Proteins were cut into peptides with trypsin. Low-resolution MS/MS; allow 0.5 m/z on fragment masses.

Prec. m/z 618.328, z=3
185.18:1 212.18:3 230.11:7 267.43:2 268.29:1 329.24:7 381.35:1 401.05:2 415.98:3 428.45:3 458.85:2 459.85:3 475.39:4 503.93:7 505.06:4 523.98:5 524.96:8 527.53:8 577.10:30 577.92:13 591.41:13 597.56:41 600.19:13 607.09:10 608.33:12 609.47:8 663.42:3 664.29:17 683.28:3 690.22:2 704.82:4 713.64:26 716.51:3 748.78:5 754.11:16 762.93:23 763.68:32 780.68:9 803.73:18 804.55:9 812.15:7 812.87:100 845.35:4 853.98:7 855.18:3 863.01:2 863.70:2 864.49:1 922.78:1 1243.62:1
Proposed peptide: TKVVVTM[Oxidation]EHSAKGNAHK, probability 99%
Modified residues: oxidation on M7
Formula: C78H133N25O25S
Explained intensity: 52%
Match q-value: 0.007
Precursor neutral mass: 1851.962 Da
Fragment matches: 812.87 y15^2+; 713.64 y13^2+; 762.93 y14^2+; 803.73 y15-H2O^2+ or y15-NH3^2+; 664.29 b12^2+ or y12^2+; 754.11 y14-H2O^2+; 591.41 b11-H2O^2+; 600.19 b11^2+; 527.53 b5; 329.24 b3; 853.98 b16^2+; 230.11 b2; 475.39 y9^2+; 428.45 b4; 212.18 b2-H2O